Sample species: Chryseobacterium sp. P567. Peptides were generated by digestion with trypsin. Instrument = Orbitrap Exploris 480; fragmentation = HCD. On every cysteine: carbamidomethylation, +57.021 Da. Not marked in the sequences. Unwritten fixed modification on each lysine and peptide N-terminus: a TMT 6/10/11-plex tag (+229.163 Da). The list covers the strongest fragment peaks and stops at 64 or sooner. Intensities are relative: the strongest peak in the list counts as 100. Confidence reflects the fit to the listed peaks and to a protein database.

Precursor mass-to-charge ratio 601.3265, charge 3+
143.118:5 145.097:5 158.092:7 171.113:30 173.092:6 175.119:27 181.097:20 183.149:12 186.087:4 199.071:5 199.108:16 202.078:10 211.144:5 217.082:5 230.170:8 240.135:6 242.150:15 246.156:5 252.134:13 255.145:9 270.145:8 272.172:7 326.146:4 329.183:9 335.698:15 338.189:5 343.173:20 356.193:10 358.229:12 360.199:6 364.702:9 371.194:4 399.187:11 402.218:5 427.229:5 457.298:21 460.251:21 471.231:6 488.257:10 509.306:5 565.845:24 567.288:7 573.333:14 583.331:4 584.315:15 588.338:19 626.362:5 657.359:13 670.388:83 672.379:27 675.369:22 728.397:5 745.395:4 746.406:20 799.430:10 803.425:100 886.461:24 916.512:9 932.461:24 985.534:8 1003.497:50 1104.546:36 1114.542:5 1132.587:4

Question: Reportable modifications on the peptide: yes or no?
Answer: No modifications to list.

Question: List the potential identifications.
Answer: {"QVMSAGLSEPLSTPR": "confident, 99%"}

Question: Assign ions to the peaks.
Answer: {"internal GL-CO": 143.118, "y1-NH3": 158.092, "internal GL": 171.113, "y1": 175.119, "internal TP-H2O": 181.097, "internal PL-CO": 183.149, "internal SE-H2O": 199.071, "internal TP": 199.108, "internal PL": 211.144, "internal SE": 217.082, "tag ion": 230.170, "internal AGL": 242.150, "y2-NH3": 255.145, "y2": 272.172, "internal SAGL": 329.183, "y6^2": 335.698, "y3-NH3": 356.193, "b1": 358.229, "b2": 457.298, "y4": 460.251, "y5": 573.333, "b3": 588.338, "b4-H2O": 657.359, "y6": 670.388, "b4": 675.369, "b5-H2O": 728.397, "b5": 746.406, "y7": 799.430, "b6": 803.425, "y8": 886.461, "b7": 916.512, "b8-H2O": 985.534, "b9": 1132.587}

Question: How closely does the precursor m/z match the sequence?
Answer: Computed m/z 601.3275, giving -1.7 ppm error.

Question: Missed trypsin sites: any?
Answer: None.

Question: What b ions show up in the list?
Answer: b1, b2, b3, b4, b5, b6, b7 and b9.

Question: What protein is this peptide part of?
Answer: Ribosome maturation factor RimP (rimP, A0A411DR22, Chryseobacterium indologenes), residues 70 to 84.